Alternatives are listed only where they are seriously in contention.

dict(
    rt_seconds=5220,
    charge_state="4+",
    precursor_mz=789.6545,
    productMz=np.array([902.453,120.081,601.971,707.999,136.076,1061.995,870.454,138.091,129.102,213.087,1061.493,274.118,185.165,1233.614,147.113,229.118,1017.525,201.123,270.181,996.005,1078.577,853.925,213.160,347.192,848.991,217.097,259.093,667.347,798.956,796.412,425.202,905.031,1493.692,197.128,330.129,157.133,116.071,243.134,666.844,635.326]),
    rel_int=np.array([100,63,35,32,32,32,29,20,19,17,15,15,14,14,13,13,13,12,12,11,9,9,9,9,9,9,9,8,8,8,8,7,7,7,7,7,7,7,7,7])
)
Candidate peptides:
1) VGLIDADIYGFSVPDM(ox)M(ox)GITVRPTIEGEK - tentative
Assigned peaks:
120.081 → F immonium
129.102 → a2
136.076 → Y immonium
147.113 → y1
270.181 → b3
1017.525 → b10
1061.493 → y19-NH3^2
1061.995 → y19-NH3^2 M+1
1233.614 → b12-H2O

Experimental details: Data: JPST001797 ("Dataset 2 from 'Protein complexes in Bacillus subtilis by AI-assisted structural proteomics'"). Species: Bacillus subtilis subsp. subtilis str. 168. Whole-cell crosslinking mass spectrometry maps protein-protein interactions in Bacillus subtilis. Cells were crosslinked in suspension with the cleavable crosslinker DSSO, lysed, and this dataset covers the cell debris (insoluble) proteome, digested, enriched and fractionated by strong cation exchange and peptide size exclusion chromatography. Interactions were used to validate AlphaFold-Multimer structural models. Protein cleavage by trypsin. Instrument for these spectra: Q Exactive HF.